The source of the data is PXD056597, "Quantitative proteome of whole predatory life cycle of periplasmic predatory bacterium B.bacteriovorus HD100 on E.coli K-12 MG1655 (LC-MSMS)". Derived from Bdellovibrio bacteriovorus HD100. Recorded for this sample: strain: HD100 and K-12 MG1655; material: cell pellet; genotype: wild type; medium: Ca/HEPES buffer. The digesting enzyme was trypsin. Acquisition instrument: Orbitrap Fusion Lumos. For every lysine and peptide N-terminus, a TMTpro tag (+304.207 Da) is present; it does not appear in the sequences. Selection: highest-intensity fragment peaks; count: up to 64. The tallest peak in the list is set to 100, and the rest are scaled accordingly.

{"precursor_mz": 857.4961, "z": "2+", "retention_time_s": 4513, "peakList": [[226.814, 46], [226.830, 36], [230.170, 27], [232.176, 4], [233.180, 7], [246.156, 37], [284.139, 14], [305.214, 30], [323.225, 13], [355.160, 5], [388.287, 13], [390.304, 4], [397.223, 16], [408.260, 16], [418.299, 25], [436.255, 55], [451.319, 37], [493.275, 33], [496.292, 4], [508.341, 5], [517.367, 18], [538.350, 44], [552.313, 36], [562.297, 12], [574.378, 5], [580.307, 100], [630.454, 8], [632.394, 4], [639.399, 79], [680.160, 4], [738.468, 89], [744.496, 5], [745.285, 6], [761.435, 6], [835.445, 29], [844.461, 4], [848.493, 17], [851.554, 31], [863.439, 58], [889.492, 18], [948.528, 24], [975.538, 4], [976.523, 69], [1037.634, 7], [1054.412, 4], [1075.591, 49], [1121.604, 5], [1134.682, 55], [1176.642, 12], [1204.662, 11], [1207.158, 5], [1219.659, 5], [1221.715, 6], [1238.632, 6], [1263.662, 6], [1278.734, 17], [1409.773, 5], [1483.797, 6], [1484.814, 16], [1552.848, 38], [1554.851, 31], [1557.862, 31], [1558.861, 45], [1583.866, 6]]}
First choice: MGSPWIVTSK, 99%
Mods: only the fixed ones; Elemental formula: C66[13C]14H130N14[15N]4O20S; Monoisotopic mass: 1712.9781 Da; Explained intensity: 65%; Backbone bonds with an ion: 9 of 9; Source protein: mannose-1-phosphate guanylyltransferase (manC, Q6MJ44); Protein positions: 45-54; Measured neutral mass: 1712.978 Da; Residues whose order the peaks leave open: none
Fragment annotation: 284.139 int PW | 305.214 tag ion | 397.223 int PWI | 408.260 a1 | 436.255 b1 | 451.319 y1 | 493.275 b2 | 496.292 int PWIV | 538.350 y2 | 552.313 a3 | 562.297 b3-H2O | 580.307 b3 | 639.399 y3 | 738.468 y4 | 835.445 a5 | 848.493 p-H2O²⁺ | 851.554 y5 | 863.439 b5 | 948.528 a6 | 976.523 b6 | 1037.634 y6 | 1075.591 b7 | 1134.682 y7 | 1176.642 b8 | 1221.715 y8 | 1263.662 b9 | 1278.734 y9